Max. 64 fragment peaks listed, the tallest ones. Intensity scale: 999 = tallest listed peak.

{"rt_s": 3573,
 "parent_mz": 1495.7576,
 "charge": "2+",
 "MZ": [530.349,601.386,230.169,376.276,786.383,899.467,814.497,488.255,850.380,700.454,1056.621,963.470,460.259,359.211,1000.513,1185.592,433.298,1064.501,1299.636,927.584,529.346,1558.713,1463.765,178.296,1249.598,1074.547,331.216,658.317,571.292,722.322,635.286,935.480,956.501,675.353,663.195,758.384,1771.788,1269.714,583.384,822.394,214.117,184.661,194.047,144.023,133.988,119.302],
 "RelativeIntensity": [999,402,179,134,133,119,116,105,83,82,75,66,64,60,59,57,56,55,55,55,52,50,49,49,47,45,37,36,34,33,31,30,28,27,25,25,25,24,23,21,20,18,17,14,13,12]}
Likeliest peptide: [+229.1629]-EEM[+15.9949]SQLTGQNSGDVNVEINVAPGK[+229.1629]
How sure: 99%
Modifications: a TMT 6/10/11-plex tag on the N-terminus, oxidation on M3 and a TMT 6/10/11-plex tag on K24; Elemental formula: C119[13C]8H210N32[15N]2O46S; Theoretical neutral mass: 2989.5068 Da; Share of listed intensity explained: 87%; Bond coverage: 16 of 23; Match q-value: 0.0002; Protein match: Keratin, type I cytoskeletal 9 (KRT9, P35527)
Peak assignments:
- y1, 376.276
- y2, 433.298
- y3, 530.349
- y4, 601.386
- y5, 700.454
- y6, 814.497
- y7, 927.584
- y8, 1056.621
- b1, 359.211
- b2, 488.255
- b3, 635.286
- b4, 722.322
- b5, 850.380
- b6, 963.470
- b7, 1064.501
- b9, 1249.598
- b3-CH4SO, 571.292
- b5-CH4SO, 786.383
- b6-CH4SO, 899.467
- b7-CH4SO, 1000.513
- b9-CH4SO, 1185.592
- b10-CH4SO, 1299.636
- b13-CH4SO, 1558.713
- a1, 331.216
- a2, 460.259
- prec-CH4SO++, 1463.765
- int. VN, 214.117
- tag ion, 230.169

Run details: The study's record names Homo sapiens and Mus musculus. The sample: method: TMT isobaric labelling, high pH reversed-phase fractionation, nanoLC-MS/MS DDA; fraction: fraction 7. The protease used was trypsin. How were the ions fragmented? By HCD.